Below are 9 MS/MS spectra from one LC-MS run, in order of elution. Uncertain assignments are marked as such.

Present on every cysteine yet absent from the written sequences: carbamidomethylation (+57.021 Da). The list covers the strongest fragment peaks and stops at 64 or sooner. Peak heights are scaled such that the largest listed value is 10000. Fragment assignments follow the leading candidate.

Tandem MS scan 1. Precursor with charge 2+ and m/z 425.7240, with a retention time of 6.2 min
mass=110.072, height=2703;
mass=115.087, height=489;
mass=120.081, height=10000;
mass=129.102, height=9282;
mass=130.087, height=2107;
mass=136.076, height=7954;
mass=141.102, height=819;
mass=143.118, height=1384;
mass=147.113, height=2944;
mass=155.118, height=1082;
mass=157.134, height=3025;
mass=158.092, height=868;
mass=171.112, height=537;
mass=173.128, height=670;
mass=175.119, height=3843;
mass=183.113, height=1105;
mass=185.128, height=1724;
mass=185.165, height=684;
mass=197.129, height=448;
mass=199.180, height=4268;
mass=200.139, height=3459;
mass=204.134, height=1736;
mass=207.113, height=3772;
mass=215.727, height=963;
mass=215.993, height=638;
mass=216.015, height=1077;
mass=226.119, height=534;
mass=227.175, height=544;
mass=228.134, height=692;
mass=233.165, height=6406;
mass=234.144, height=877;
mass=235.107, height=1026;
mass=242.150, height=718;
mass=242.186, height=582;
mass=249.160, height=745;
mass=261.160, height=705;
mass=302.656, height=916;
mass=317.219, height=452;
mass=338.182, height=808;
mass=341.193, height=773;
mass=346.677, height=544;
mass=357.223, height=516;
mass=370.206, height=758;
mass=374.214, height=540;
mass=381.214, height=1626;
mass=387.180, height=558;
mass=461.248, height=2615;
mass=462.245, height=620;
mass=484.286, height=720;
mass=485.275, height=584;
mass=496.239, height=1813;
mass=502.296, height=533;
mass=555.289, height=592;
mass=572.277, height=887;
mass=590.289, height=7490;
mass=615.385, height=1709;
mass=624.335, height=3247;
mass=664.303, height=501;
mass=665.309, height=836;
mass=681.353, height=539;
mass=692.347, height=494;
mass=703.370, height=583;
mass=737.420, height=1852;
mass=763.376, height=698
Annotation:
y1 175.119
y4 374.214
y5 461.248
y6 590.289
y7 703.370
b2 261.160
y1-NH3 158.092
y6-H2O 572.277
a2 233.165
imm. F 120.081
Proposed peptide: FIESAGAR
Estimated confidence: 0.90
PTMs: none
Mass error: -1.2 ppm
Protein: folate gamma-glutamyl hydrolase (LOC100828890, A0A2K2D9F9)
Residues: 97-104
Precursor neutral mass: 849.433 Da

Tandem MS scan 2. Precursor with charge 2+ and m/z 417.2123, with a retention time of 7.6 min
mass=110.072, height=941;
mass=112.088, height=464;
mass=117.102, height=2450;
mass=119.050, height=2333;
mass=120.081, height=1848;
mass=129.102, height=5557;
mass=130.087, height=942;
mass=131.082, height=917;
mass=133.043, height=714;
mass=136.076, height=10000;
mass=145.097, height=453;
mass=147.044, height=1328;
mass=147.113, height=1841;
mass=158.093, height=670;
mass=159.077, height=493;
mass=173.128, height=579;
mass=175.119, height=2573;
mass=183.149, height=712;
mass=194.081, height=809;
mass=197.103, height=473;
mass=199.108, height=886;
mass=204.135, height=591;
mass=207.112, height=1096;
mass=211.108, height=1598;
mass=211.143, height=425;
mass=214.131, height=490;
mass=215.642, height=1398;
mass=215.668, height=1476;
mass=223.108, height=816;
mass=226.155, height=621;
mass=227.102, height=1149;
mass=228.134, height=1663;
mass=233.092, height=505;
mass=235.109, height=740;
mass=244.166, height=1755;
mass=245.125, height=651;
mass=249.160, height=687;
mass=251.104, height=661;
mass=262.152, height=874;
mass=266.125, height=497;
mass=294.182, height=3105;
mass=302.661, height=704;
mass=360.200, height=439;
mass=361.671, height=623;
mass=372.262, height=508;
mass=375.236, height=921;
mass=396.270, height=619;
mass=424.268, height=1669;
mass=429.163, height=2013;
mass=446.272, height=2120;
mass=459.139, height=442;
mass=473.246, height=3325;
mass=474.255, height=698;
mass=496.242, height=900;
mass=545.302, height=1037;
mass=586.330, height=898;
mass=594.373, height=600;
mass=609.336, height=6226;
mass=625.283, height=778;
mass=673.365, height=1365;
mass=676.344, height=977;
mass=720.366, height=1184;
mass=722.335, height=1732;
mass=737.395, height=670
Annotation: none made
Proposed peptide: no reliable match
Precursor neutral mass: 832.410 Da

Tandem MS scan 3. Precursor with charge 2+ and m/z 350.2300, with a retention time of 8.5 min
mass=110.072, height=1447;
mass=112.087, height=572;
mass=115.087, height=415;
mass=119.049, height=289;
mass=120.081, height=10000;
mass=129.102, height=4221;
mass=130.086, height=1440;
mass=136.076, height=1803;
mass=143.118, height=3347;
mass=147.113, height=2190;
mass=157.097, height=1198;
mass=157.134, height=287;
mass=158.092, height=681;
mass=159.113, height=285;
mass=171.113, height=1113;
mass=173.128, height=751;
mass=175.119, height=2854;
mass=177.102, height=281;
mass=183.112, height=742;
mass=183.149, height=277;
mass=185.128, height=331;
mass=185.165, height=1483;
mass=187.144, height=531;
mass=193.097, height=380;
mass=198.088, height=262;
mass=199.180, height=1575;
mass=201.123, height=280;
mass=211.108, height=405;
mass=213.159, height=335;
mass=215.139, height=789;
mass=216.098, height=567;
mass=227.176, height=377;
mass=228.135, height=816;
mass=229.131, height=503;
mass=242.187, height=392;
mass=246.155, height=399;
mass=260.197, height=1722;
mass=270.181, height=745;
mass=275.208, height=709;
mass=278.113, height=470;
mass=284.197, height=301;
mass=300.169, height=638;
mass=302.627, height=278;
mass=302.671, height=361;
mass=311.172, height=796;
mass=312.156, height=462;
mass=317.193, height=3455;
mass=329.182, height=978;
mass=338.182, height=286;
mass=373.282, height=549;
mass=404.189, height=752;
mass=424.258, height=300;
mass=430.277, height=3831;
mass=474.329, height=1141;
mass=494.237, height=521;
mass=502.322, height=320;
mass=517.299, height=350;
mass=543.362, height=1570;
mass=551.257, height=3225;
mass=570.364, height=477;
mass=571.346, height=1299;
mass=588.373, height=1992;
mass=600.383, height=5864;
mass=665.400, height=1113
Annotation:
y1 175.119
y2 246.155
y3 317.193
y4 430.277
y5 543.362
y6 600.383
b2 157.097
b3 270.181
y1-NH3 158.092
y2-NH3 229.131
y3-NH3 300.169
a2 129.102
a3 242.187
int. GLI 284.197
imm. R-NH3 112.087
Proposed peptide: VGLIAAR
Estimated confidence: 0.95
PTMs: none
Mass error: +2.2 ppm
Protein: Uncharacterized protein (LOC100835896, I1IHC0)
Residues: 235-241
Precursor neutral mass: 698.445 Da

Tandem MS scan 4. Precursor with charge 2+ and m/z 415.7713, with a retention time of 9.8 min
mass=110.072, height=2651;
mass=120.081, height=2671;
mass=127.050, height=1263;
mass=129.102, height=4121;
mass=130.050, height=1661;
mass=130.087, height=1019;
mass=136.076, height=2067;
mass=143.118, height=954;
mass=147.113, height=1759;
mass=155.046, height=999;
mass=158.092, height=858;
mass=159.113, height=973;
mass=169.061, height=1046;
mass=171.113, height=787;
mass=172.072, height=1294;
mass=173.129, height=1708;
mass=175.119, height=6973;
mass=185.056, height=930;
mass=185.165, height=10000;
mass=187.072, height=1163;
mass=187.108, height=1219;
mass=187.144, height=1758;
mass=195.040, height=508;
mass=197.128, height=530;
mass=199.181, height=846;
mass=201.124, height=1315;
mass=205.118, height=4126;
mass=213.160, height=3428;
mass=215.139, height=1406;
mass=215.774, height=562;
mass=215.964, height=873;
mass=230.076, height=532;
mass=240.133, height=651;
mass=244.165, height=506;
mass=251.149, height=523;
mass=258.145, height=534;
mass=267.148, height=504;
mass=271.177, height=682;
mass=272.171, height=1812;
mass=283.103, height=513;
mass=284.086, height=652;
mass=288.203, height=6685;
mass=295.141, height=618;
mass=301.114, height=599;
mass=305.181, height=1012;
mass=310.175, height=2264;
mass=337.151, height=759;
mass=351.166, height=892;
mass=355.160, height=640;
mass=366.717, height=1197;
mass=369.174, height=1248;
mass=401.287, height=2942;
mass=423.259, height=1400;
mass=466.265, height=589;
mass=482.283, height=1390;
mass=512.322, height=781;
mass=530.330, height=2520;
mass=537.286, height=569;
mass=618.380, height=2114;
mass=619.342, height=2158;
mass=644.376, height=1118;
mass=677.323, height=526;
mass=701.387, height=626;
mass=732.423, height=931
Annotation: none made
Proposed peptide: unknown
Precursor neutral mass: 829.528 Da

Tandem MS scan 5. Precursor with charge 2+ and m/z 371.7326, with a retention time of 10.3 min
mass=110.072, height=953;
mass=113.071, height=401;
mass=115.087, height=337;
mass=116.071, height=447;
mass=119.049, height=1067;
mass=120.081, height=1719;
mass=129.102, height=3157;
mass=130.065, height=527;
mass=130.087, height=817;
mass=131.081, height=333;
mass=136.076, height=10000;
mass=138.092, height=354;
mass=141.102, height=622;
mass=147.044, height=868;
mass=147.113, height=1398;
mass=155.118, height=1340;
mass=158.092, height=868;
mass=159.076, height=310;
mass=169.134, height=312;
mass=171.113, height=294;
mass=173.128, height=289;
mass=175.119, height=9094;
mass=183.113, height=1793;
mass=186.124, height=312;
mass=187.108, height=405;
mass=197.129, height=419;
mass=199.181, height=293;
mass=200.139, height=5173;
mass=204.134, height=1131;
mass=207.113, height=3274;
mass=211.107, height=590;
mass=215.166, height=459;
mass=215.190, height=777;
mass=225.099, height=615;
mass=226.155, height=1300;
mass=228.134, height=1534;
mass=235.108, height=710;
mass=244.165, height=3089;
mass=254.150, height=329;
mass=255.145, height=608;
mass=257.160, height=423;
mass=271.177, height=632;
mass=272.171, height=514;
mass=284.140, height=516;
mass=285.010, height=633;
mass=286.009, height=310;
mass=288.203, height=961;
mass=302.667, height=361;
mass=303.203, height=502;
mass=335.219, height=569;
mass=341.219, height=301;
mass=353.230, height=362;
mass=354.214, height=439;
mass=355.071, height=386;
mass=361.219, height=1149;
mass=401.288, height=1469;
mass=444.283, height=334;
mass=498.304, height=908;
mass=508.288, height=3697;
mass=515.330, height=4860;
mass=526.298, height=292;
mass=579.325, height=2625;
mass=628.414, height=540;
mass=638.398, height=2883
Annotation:
y1 175.119
y2 288.203
y3 401.288
y5 515.330
y6 628.414
b2 228.134
y1-NH3 158.092
y2-NH3 271.177
y5-NH3 498.304
b2-NH3 211.107
a2 200.139
a3 257.160
int. LGGL 341.219
Proposed peptide: NLGGLLR
Estimated confidence: 0.85
PTMs: none
Mass error: +1.2 ppm
Protein: NAD-dependent epimerase/dehydratase domain-containing protein (BRADI_1g22260v3, A0A2K2DKJ8)
Residues: 34-40
Precursor neutral mass: 741.451 Da

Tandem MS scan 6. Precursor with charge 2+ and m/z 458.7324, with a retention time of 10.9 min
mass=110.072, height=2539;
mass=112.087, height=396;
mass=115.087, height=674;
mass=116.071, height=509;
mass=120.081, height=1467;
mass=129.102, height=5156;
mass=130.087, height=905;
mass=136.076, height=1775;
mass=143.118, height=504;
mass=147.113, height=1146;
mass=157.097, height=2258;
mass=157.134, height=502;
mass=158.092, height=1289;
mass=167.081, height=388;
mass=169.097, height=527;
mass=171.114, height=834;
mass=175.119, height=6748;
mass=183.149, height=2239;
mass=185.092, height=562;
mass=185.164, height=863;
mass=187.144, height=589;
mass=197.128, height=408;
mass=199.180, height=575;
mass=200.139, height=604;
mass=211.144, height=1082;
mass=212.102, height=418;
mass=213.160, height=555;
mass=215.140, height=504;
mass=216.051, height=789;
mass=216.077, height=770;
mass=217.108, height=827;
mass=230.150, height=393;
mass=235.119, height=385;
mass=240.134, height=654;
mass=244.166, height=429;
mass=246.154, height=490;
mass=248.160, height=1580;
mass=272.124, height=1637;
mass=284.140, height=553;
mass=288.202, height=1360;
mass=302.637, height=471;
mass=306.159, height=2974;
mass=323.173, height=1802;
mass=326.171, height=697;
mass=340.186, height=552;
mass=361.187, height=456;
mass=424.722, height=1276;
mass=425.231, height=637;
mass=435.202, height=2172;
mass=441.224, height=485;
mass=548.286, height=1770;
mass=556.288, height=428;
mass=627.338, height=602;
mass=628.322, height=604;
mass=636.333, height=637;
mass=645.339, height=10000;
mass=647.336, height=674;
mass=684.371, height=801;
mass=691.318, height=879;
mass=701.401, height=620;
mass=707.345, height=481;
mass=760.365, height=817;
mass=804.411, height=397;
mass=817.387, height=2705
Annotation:
y1 175.119
y2 306.159
y3 435.202
y4 548.286
y5 645.339
y5++ 323.173
y6 760.365
y7 817.387
b2 157.097
b3 272.124
y1-NH3 158.092
a2 129.102
int. PI-CO 183.149
int. PI 211.144
int. DPI 326.171
int. PIE 340.186
imm. R-NH3 112.087
Proposed peptide: VGDPIEMR
Estimated confidence: 0.99
PTMs: none
Mass error: +2.0 ppm
Protein: Uncharacterized protein (LOC104582731, I1HL79)
Residues: 674-681
Precursor neutral mass: 915.450 Da

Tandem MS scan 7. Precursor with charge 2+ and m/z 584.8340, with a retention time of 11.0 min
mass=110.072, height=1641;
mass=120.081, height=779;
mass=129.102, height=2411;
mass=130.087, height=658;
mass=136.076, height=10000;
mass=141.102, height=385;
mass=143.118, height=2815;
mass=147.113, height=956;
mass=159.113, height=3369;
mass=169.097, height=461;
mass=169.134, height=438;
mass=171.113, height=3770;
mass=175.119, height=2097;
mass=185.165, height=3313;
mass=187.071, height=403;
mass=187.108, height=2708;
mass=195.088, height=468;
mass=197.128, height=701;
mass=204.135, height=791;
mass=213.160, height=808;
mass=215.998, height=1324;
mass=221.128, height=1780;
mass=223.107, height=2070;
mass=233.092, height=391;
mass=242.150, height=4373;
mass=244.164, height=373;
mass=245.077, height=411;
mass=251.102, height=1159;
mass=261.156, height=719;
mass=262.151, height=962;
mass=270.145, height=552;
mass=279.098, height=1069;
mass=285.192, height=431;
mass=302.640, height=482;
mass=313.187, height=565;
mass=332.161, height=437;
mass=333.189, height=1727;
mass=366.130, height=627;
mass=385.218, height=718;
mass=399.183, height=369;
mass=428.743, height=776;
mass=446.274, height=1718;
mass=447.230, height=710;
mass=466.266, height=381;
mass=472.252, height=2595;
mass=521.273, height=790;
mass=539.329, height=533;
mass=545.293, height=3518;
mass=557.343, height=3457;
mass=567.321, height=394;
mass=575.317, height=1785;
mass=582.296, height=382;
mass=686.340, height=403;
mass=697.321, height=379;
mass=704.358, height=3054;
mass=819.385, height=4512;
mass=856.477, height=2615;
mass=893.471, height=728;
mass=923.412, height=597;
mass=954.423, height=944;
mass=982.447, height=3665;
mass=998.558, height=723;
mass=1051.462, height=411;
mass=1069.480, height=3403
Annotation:
y1 147.113
y5 545.293
y8 856.477
y8++ 428.743
y10 998.558
b2 171.113
b3 242.150
b4 313.187
y1-H2O 129.102
y1-NH3 130.087
a2 143.118
a4 285.192
int. APT 270.145
Proposed peptide: AVAAPTIPATEK
Estimated confidence: 0.75
Precursor neutral mass: 1167.653 Da
Probable second peptide in the scan: VSYDEELASR, charge 2, m/z 584.78; its peaks: y1 175.119, b2 187.108, y2 262.151, y3 333.189, y4 446.274, y5 575.317, y6 704.358, y7 819.385, y8 982.447, y9 1069.480

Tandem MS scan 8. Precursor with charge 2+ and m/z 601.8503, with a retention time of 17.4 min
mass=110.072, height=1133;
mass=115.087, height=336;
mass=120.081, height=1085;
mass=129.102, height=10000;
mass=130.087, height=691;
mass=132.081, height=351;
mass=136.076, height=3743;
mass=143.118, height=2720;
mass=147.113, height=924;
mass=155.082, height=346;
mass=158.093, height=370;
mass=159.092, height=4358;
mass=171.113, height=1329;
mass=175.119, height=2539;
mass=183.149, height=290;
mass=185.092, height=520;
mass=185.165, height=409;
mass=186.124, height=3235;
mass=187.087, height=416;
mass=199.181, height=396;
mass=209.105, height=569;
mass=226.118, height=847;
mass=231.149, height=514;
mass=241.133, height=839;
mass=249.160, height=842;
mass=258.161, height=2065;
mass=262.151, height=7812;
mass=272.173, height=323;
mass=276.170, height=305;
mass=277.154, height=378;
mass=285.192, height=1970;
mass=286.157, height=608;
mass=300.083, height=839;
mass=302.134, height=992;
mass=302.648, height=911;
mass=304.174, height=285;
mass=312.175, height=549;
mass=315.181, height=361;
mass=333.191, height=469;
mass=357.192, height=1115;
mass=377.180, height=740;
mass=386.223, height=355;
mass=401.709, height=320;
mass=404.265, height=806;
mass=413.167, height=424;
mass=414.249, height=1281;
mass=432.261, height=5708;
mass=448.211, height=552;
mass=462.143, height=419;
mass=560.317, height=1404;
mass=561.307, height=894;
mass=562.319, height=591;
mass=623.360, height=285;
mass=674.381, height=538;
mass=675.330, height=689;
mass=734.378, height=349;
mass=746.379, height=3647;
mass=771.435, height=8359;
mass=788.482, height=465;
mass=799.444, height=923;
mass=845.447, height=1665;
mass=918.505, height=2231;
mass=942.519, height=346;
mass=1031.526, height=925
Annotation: none made
Proposed peptide: no peptide assigned
Precursor neutral mass: 1201.686 Da

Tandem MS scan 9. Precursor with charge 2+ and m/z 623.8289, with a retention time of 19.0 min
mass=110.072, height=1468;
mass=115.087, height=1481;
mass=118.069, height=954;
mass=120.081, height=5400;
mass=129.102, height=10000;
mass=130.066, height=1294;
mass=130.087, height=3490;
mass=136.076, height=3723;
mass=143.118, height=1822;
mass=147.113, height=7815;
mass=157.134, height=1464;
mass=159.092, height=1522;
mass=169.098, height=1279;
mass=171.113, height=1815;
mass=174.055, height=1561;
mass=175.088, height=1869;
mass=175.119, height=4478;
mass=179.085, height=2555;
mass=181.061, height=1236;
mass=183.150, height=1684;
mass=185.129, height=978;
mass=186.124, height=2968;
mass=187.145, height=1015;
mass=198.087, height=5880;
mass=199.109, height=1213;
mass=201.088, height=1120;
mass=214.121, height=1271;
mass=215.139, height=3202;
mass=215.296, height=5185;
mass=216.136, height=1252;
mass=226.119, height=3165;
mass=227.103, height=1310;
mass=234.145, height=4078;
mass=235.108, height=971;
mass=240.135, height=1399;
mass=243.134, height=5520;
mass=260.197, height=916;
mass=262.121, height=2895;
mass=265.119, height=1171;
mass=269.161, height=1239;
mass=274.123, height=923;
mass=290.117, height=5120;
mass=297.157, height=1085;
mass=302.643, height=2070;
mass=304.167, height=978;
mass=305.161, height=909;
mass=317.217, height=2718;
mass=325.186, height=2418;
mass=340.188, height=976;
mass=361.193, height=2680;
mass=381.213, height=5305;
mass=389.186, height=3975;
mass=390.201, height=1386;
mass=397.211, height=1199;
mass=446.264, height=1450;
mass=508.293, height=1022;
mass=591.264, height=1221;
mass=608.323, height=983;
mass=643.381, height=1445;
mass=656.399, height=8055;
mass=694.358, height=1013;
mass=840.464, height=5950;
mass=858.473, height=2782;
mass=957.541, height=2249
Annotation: none made
Proposed peptide: not identified
Precursor neutral mass: 1245.643 Da

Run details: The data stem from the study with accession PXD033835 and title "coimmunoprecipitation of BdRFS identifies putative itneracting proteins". Taxonomy: Brachypodium distachyon. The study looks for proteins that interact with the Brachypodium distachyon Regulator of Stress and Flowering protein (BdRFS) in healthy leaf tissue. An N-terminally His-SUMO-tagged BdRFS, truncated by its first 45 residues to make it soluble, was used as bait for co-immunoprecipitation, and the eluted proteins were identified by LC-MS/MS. Recorded for this sample: material: leaf; health: healthy; extract: co-immunoprecipitation eluate, in-gel trypsin digest. enzyme=trypsin. Instrument: Q Exactive HF; fragmentation: HCD.